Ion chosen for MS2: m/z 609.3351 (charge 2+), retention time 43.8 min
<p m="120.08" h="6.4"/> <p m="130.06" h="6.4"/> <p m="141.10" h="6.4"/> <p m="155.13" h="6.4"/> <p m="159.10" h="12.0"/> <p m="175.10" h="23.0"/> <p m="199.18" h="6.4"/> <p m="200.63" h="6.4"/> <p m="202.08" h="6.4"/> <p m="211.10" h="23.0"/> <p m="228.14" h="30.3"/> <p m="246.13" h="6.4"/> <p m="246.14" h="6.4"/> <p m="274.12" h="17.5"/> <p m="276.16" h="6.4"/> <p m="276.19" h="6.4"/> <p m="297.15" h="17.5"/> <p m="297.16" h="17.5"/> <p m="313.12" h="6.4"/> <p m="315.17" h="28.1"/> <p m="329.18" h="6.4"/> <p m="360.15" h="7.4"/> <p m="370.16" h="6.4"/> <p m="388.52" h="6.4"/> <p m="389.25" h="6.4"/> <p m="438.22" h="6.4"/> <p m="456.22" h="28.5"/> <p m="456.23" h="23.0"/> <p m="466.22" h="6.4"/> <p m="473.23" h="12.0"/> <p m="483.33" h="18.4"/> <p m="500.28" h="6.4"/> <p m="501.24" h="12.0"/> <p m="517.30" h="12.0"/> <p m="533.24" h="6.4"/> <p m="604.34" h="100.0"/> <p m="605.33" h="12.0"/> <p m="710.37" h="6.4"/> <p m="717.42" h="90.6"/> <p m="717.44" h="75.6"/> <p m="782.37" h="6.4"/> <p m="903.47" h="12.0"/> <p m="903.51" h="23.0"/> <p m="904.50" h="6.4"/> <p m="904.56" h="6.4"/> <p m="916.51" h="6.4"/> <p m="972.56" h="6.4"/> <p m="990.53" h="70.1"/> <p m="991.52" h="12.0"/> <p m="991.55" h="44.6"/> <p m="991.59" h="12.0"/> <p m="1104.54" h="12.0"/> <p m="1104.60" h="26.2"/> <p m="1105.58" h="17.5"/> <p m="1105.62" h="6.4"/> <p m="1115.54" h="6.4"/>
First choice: INSWISQITR
Confidence in the match: 99%
Next best: -
Monoisotopic mass: 1216.6564 Da | Precursor error: -0.6 ppm | Intensity explained: 45% | Bond coverage: 6 of 9 | Order not fixed by the main ion series: I1-N2, I8-R10
Ion assignments: 211.10 b2-NH3; 246.13 internal SW-CO; 274.12 internal SW; 297.15 b3-H2O; 315.17 b3; 329.18 internal ISQ; 389.25 y3; 500.28 y4-NH3; 501.24 b4; 517.30 y4; 604.34 y5; 717.42 y6; 990.53 y8; 991.55 y8 iso1

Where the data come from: The sample was prepared from Vitis vinifera. Peptides were generated by digestion with trypsin. Acquired on TripleTOF 6600.